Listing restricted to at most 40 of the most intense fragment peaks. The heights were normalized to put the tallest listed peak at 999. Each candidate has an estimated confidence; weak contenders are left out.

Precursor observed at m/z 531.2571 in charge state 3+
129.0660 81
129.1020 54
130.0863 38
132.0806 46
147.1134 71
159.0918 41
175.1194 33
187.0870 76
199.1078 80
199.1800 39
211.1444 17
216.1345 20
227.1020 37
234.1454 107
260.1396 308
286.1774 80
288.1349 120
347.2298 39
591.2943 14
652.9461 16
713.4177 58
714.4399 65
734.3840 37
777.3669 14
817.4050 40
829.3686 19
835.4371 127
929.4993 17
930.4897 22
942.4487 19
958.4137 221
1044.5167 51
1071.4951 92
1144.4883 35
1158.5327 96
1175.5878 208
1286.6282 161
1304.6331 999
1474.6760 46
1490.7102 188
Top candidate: TWELERGEEDLSK (confident, 99%)
Mods: none; Elemental formula: C68H106N18O26; Monoisotopic mass: 1590.7526 Da; Precursor mass error: -1.9 ppm; Protein match: Tetratricopeptide repeat protein 14 homolog isoform X1 (LOC113501475, A0A7E5WE39)
Peak identities: 147.11 is y1, 234.15 is y2, 347.23 is y3, 591.29 is y5, 777.37 is y7, 1175.59 is y10, 1304.63 is y11, 1490.71 is y12, 288.13 is b2, 129.10 is y1-H2O, 130.09 is y1-NH3, 216.13 is y2-H2O, 1286.63 is y11-H2O, 260.14 is a2, 159.09 is imm W

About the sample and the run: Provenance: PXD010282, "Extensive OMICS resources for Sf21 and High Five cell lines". The study's record names Spodoptera frugiperda and Trichoplusia ni. Recorded for this sample: strain: High Five; material: cells; extract: tryptic peptides, high pH reversed-phase prefractionated; method: MaxQuant Andromeda peak list, HCD FTMS. Proteins were subjected to digestion with trypsin. Where isotope peaks gave a fragment's charge, it was converted to its singly charged m/z.